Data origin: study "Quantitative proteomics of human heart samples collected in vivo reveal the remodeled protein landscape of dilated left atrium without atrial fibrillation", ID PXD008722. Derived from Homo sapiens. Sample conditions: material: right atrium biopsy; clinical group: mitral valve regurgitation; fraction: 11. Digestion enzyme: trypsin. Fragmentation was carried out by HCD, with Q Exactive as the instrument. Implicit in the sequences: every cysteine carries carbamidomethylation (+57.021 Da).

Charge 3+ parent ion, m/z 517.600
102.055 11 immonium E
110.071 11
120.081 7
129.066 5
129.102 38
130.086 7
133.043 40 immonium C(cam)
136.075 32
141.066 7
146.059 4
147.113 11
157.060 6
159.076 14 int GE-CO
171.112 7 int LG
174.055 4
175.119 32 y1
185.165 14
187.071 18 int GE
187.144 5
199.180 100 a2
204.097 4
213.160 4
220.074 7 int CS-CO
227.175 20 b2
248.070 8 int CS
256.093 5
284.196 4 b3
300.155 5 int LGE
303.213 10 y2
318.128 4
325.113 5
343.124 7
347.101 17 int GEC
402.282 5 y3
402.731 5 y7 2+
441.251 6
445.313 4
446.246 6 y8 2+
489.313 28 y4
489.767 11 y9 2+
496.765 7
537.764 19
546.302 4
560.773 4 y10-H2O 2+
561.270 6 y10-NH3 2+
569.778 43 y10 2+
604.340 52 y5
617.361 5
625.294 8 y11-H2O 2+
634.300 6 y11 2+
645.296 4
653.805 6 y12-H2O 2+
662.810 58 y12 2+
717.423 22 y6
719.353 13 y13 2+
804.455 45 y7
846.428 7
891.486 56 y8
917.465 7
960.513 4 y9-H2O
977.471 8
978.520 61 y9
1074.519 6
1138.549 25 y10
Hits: {"LLGECSSSIDSVKR": 0.99}
Modifications: only the fixed ones
Molecular formula: C63H111N19O24S
Calculated mass: 1549.7770 Da
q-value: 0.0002
Species: Homo sapiens
Observed mass: 1549.778 Da